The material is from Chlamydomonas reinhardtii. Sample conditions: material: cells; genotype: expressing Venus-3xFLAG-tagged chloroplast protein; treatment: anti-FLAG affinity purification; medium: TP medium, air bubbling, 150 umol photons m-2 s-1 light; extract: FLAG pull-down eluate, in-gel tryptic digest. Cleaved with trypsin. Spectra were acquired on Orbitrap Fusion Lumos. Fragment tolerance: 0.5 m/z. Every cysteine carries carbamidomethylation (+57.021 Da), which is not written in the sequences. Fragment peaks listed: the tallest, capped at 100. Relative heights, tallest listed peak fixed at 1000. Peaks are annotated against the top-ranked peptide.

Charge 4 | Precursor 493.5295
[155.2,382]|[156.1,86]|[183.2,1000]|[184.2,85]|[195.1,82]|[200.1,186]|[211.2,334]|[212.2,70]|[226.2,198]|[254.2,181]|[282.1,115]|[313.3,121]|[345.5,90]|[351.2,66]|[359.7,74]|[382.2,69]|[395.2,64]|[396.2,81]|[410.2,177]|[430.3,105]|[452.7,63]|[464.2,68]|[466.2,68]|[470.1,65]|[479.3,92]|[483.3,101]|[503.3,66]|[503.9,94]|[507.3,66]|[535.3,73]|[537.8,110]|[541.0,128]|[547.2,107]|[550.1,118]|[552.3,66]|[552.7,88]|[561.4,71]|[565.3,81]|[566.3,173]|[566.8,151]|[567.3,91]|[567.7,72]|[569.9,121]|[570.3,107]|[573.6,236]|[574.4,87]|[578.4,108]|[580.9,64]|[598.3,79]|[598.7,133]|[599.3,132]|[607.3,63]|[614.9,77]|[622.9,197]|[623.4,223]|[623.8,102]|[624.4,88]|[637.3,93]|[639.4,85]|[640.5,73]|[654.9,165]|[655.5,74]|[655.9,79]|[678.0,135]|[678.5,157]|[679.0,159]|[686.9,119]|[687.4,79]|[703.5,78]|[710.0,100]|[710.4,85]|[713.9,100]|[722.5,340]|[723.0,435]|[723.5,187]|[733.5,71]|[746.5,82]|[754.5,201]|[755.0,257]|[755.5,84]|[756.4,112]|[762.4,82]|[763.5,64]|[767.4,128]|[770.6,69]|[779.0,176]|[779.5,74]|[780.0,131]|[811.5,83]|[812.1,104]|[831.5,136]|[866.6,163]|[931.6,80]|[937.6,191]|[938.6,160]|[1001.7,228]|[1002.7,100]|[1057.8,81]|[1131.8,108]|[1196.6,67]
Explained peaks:
547.2 → y5
703.5 → y6 +R
831.5 → y7 +Q
1001.7 → y9 +AV
569.9 → y10²⁺ +H
598.7 → y11²⁺ +G
654.9 → y12²⁺ +L
754.5 → y14²⁺ +AQ
155.2 → b2 +GP
254.2 → b3 +V
464.2 → b5 +PL
535.3 → b6 +A
1002.7 → y9 isotope
Leading candidate: GPVPLAQLGHAVQRPVGM[Oxidation]K
P(correct): 0.99
Modified residues: oxidation on M18 | Precursor mass error: +0.3 ppm | Cleavages seen: 11 of 18 | Taxon: Chlamydomonas reinhardtii | Order not fixed by the main ion series: G1-P2, P4-L5, A11-V12, P15-K19